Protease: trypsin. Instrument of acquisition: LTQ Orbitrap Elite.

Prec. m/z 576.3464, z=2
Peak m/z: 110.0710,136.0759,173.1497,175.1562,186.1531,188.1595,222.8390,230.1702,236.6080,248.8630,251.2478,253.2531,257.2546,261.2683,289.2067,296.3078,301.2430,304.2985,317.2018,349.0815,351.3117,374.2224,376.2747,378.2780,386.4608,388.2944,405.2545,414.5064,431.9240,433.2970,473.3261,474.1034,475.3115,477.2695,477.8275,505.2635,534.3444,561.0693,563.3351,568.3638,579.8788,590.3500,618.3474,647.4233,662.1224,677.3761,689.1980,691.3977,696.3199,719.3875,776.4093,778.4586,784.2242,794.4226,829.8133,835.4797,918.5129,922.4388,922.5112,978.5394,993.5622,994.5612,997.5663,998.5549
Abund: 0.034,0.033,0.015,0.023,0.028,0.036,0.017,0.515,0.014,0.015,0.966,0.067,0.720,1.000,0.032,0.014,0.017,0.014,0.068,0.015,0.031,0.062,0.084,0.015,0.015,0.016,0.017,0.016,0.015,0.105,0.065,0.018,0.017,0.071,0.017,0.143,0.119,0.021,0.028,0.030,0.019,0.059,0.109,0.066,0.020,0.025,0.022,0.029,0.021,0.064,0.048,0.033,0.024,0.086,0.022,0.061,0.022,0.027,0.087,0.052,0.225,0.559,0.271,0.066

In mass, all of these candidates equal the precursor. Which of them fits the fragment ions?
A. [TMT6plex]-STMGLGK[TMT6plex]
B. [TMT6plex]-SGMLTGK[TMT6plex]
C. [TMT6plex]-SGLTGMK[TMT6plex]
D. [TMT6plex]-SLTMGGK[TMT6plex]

B

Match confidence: near certain, 99%
What each peak is: 230.1702 tag ion; 289.2067 a1; 317.2018 b1; 374.2224 b2; 376.2747 y1; 433.2970 y2; 477.2695 a3; 505.2635 b3; 534.3444 y3; 590.3500 a4; 618.3474 b4; 647.4233 y4; 691.3977 a5; 719.3875 b5; 776.4093 b6; 778.4586 y5; 835.4797 y6